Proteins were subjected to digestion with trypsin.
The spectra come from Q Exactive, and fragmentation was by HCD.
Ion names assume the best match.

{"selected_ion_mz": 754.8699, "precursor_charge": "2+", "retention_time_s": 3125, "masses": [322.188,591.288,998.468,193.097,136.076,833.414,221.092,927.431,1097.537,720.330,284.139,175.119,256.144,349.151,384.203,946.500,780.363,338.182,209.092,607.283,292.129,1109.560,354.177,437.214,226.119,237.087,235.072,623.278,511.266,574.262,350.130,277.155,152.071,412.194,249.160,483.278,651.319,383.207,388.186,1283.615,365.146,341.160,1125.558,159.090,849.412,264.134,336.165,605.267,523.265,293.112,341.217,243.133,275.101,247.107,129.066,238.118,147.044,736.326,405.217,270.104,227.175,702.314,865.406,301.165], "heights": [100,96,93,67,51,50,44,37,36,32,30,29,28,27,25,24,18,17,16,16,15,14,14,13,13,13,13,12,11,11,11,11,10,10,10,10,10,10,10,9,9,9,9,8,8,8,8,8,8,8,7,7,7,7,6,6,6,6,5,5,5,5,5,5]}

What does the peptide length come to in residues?
13 amino acid residues.

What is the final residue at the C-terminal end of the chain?
Arginine, written R.

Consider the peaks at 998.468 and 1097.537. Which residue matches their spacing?
The two peaks differ by 99.069; this matches valine (V), residue mass 99.068.

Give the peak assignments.
b2 at 129.066, imm. W at 159.090, y1 at 175.119, b3 at 226.119, y2 at 322.188, int GPW at 341.160, int SNF at 349.151, int PWV at 383.207, a4 at 384.203, b4 at 412.194, b5 at 511.266, y4 at 523.265, y5 at 651.319, y6 at 780.363, y7 at 927.431, y8 at 998.468, y9 at 1097.537, y10 at 1283.615

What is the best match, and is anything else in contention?
AGPWVAFEQSNFR
Confidence in the match: 99%

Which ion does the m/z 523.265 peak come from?
m/z 523.265 is y4: the last 4 residues (SNFR), charge 1+.

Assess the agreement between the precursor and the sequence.
The theoretical m/z is 754.8677, which gives an error of +2.9 ppm.

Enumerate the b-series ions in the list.
b2, b3, b4 and b5.